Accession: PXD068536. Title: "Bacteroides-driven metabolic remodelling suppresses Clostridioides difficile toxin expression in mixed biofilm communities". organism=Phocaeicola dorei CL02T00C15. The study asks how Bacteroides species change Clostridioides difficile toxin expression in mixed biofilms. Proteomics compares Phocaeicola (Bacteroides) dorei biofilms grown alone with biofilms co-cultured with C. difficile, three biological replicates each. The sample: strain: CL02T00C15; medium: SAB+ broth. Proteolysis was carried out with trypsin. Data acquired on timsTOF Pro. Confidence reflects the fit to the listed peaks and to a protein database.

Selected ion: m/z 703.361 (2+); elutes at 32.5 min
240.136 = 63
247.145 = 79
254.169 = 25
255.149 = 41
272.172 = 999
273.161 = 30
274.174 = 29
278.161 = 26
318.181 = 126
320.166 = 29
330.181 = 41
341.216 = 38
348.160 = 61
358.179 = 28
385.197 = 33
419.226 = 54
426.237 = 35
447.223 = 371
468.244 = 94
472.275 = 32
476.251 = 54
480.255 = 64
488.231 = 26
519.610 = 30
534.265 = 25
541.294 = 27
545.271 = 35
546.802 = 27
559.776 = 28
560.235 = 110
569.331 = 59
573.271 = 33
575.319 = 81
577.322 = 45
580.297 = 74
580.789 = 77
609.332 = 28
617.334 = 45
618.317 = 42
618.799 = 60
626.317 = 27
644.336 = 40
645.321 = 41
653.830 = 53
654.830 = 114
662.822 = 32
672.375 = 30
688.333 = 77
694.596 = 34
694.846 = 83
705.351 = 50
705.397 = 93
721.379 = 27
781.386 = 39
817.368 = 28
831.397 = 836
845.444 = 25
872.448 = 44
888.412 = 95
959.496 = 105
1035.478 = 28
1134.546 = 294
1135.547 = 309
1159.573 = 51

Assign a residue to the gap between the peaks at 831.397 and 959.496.
The gap equals 128.099 and corresponds to lysine (K), which has a residue mass of 128.095.

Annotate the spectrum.
  247.145 b2
  255.149 y2-NH3
  272.172 y2
  318.181 b3
  419.226 a4
  426.237 int AEKP
  447.223 b4
  476.251 int FAEK
  480.255 y8^2
  534.265 y4
  560.235 int PAEFD
  575.319 b5
  580.297 y10^2
  645.321 y11-NH3^2
  653.830 y11^2
  672.375 b6
  694.846 precursor-NH3^2
  831.397 y7
  872.448 b8
  959.496 y8
  1134.546 b10
  1135.547 b10+i
  1159.573 y10

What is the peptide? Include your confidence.
VFAEKPAEFDPR
Probability correct: 0.99